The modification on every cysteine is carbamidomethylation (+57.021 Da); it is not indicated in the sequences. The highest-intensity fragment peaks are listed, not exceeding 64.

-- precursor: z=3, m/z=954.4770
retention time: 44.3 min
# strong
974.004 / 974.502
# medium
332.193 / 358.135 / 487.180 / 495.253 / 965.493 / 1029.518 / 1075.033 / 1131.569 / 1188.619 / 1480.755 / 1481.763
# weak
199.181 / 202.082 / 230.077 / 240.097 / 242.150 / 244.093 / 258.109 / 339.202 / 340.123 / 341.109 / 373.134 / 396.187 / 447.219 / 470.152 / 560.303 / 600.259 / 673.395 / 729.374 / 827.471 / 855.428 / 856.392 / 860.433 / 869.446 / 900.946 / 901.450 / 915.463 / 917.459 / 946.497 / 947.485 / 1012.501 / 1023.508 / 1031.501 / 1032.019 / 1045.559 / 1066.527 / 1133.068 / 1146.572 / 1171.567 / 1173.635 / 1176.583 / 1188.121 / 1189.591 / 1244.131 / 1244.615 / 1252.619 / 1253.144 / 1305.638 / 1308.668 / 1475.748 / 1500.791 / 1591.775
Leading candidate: NDQELISDPLQQCFKKDEILDGQK
Chance of being right: 99%
Other contenders: none
PTMs: only the fixed ones | Formula: C122H197N33O44S | Precursor error: +6.2 ppm | Share of listed intensity explained: 74% | Backbone bonds with an ion: 15 of 23 | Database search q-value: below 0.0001 | Source protein: Activating signal cointegrator 1 (TRIP4, Q15650) | Species: Homo sapiens | Measured neutral mass: 2860.409 Da | Stretches of unproven order: N1-D2, P9-Q12, C13-F14, D17-E18, G22-K24
Annotation: 332.193 y3 | 447.219 y4 | 560.303 y5 | 673.395 y6 | 917.459 y8 | 1045.559 y9 | 1173.635 y10 | 1480.755 y12 | 974.004 y16²⁺ | 1031.501 y17²⁺ | 1075.033 y18²⁺ | 1131.569 y19²⁺ | 1188.121 y20²⁺ | 1252.619 y21²⁺ | 230.077 b2 | 358.135 b3 | 487.180 b4 | 600.259 b5 | 1591.775 y13-NH3 | 860.433 y14-NH3²⁺ | 965.493 y16-NH3²⁺ | 1066.527 y18-NH3²⁺ | 1244.131 y21-NH3²⁺ | 340.123 b3-H2O | 341.109 b3-NH3 | 470.152 b4-NH3 | 202.082 a2 | 240.097 int QE-H2O | 242.150 int LQ | 244.093 int DQ | 258.109 int QE | 339.202 int PLQ | 373.134 int DQE | 974.502 y16²⁺ iso1 | 1188.619 y20²⁺ iso1 | 1481.763 y12 iso1

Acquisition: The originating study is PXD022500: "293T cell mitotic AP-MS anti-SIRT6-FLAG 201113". Material from Homo sapiens was analysed. Experimental condition: strain: HEK293T; material: cells; treatment: paclitaxel (mitotic arrest); time: mitosis; medium: DMEM with 10% fetal bovine serum; extract: anti-FLAG immunoprecipitation, in-gel digest. The peptides come from proteins digested with trypsin. Spectra were recorded on Q Exactive HF using HCD fragmentation.